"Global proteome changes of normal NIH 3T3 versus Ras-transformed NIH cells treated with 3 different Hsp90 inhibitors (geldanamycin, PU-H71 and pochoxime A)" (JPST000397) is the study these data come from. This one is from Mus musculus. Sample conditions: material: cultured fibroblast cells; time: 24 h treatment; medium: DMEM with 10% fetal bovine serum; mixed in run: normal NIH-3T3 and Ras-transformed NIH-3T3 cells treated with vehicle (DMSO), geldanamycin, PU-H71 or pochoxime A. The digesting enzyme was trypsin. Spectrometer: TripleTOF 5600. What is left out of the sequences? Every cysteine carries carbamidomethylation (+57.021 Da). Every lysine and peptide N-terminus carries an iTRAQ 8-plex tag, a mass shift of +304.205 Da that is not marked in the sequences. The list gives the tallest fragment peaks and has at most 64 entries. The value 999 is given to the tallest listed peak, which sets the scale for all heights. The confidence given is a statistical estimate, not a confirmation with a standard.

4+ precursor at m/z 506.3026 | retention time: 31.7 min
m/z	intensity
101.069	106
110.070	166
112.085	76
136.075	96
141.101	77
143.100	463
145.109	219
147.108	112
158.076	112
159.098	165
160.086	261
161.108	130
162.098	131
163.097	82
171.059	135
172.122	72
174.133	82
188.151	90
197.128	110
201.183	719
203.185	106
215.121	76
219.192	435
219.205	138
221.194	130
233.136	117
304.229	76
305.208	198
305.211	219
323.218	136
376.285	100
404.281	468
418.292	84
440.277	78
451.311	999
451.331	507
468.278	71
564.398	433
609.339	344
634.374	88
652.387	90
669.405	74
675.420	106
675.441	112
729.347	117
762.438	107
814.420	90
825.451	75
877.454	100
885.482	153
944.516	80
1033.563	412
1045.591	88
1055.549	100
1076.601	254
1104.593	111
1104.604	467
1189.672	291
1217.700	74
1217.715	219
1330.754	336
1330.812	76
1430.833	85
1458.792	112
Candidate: VTEQDRAILQLK (prob. 90%)
Chemical formula: C75[13C]14H156N24[15N]2O26
Calculated monoisotopic mass: 2021.2094 Da
Fragment matches: 451.311 = y1, 404.281 = b1, 564.398 = y2, 1033.563 = b6, 609.339 = b8++, 1330.754 = b9, 1076.601 = a7, 305.211 = intact tag, 675.441 = y3-NH3, 1104.593 = b7, 762.438 = b4, 101.069 = imm. Q, 376.285 = a1, 877.454 = b5, 634.374 = b3, 112.085 = imm. R-NH3, 1217.700 = b8